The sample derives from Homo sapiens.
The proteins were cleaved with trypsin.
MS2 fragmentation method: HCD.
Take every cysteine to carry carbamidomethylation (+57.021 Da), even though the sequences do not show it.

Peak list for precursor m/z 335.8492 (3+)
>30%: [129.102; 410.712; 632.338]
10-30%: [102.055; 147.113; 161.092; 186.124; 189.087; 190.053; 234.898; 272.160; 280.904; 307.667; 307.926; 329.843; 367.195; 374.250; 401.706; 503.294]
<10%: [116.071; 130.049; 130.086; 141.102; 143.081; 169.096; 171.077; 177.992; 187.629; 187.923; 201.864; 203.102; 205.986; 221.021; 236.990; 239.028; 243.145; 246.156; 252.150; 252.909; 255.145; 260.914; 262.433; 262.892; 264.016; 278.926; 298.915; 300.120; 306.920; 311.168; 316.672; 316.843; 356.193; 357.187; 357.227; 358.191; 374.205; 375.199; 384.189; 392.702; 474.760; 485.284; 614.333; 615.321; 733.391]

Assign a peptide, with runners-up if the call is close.
GKSTEEARK, near certain, 99%

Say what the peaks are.
y1-H2O 129.10
y7++ 410.71
y5 632.34
y4 503.29
y3 374.25
y6++ 367.20
imm. E 102.06
internal-ST-CO 161.09
b2 186.12
y7-H2O++ 401.71
internal-ST 189.09
y1 147.11
y5-H2O++ 307.67
parent-H2O+++ 329.84
y3++ 187.63
y4-H2O++ 243.15
y5++ 316.67
y5-H2O 614.33
y8+++ 316.84
internal-ST-H2O 171.08
b4 374.21
y1-NH3 130.09
b2-NH3 169.10
b4-H2O 356.19
y6-H2O++ 358.19
y4-H2O 485.28
y6 733.39
y4++ 252.15
b3-H2O 255.15
y8++ 474.76
internal-EAR 357.19
y3-NH3 357.23